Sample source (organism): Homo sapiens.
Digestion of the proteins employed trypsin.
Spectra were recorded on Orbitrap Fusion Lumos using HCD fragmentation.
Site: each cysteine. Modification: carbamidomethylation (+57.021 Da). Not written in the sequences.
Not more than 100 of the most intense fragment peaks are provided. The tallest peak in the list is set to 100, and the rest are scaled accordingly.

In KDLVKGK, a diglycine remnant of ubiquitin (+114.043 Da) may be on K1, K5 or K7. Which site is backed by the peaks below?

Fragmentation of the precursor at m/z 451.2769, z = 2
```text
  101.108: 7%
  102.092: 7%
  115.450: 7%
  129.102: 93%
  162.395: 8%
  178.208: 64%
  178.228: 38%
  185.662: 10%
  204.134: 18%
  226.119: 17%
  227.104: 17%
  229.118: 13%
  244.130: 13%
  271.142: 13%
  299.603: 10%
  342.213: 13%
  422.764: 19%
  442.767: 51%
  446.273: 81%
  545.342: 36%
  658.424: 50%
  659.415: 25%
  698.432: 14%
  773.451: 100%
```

The position is K5, as in KDLVK(gg)GK. Agreement with y(2) at 204.134 and b(5) at 698.432 is found for K5 but not for K7. Fits K5, not K1: y(3) at 446.273, y(5) at 658.424 and y(6) at 773.451.

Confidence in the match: 98%
Assigned peaks:
| m/z | ion |
|---|---|
| 773.451 | y(6) |
| 129.102 | y(1)-H2O |
| 446.273 | y(3) |
| 442.767 | parent-NH3²⁺ |
| 658.424 | y(5) |
| 545.342 | y(4) |
| 204.134 | y(2) |
| 227.104 | b(2)-NH3 |
| 226.119 | b(2)-H2O |
| 698.432 | b(5) |
| 229.118 | DL internal |
| 244.130 | b(2) |
| 342.213 | VK(gg) internal |
| 101.108 | a(1) |